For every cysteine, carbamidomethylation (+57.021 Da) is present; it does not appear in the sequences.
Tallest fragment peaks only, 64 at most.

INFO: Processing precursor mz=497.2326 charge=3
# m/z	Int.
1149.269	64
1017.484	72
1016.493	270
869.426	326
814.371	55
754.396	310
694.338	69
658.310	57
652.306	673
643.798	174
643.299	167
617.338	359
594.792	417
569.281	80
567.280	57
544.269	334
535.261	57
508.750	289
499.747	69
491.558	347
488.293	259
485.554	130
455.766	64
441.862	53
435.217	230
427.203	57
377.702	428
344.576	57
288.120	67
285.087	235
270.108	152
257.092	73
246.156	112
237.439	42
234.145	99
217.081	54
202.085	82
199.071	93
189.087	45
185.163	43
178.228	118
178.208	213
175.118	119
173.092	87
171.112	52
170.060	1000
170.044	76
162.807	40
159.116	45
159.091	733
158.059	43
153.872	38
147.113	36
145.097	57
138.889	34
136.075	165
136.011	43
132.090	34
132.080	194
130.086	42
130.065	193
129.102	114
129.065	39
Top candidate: WDTAFDHEK[GG]AR 0.99
Modifications: a diglycine remnant of ubiquitin on K9
Precursor mass error: +0.9 ppm
Intensity explained: 61%
Bonds covered: 10 of 10
Protein: DNA mismatch repair protein Msh6 (MSH6, P52701)
Position in protein: 912-922
Species: Homo sapiens
Neutral mass: 1488.676 Da
Order taken from the database: none
Interpreted peaks:
y1	175.118
y2	246.156
y3	488.293
y4	617.338
y5	754.396
y5^2+	377.702
y6	869.426
y6^2+	435.217
y7	1016.493
y7^2+	508.750
y8^2+	544.269
y9^2+	594.792
y10^2+	652.306
y7-H2O^2+	499.747
y8-H2O^2+	535.261
y10-H2O^2+	643.299
y10-NH3^2+	643.798
precursor-NH3^3+	491.558
internal TA-CO	145.097
internal TA	173.092
internal DT-CO	189.087
internal DT-H2O	199.071
internal DT	217.081
internal DTA-H2O	270.108
internal DTA	288.120
immonium W	159.091

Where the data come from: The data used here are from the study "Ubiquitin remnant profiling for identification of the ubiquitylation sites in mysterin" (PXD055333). This sample is of Homo sapiens origin. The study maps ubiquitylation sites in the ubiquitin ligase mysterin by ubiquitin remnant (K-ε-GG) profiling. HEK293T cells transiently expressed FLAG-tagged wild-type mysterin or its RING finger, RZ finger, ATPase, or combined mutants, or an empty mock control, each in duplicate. The digesting enzyme was trypsin. MS2 spectra: HCD, acquired on Orbitrap Fusion Lumos.